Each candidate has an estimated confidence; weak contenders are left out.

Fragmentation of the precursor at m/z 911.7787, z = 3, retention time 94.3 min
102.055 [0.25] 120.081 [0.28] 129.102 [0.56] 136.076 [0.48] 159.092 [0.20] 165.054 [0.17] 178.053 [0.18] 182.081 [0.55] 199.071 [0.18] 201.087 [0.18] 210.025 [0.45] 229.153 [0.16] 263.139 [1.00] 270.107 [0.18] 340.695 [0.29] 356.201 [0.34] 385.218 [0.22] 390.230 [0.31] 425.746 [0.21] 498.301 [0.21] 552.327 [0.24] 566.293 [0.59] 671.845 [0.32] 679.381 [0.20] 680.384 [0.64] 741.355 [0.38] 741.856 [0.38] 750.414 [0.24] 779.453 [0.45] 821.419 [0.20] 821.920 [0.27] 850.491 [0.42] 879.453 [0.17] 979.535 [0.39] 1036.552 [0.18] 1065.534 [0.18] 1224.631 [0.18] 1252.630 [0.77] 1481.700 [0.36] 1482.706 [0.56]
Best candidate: RAQPVQVAEGSEPDGFWEALGGKAAY
Certainty: very high
Molecular formula: C122H181N33O39
Calculated mass: 2732.3194 Da
Mass error: -1.9 ppm
Intensity explained: 71%
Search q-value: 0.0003
Source protein: Gelsolin (GSN, P06396)
Residues: 626-651
Neutral mass: 2732.314 Da
Residues the ladder does not order: R1-Q3, P4-V5, S11-E12, P13-F16, G21-A25
Marked peaks: [(102.055, "immonium E"), (120.081, "immonium F"), (136.076, "immonium Y"), (159.092, "immonium W"), (182.081, "y1"), (201.087, "int. AE"), (270.107, "int. PDG"), (340.695, "b6++"), (356.201, "b3"), (390.230, "b7++"), (425.746, "b8++"), (552.327, "b5"), (566.293, "y6"), (679.381, "y7"), (680.384, "b6"), (741.355, "y14++"), (741.856, "y14++ iso1"), (750.414, "y8"), (779.453, "b7"), (850.491, "b8"), (879.453, "y9"), (979.535, "b9"), (1036.552, "b10"), (1065.534, "y10"), (1224.631, "a12"), (1252.630, "b12"), (1481.700, "y14"), (1482.706, "y14 iso1")]

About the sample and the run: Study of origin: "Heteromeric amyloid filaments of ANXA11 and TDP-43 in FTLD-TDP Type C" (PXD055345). The biological material was derived from Homo sapiens. Conditions of this sample: material: prefrontal cortex, sarkosyl-insoluble filament extract; clinical group: FTLD-TDP type C; extract: sarkosyl-insoluble, chymotrypsin digest; fraction: 1. Proteolytic enzyme: chymotrypsin. Instrument and fragmentation method: Q Exactive Plus, HCD.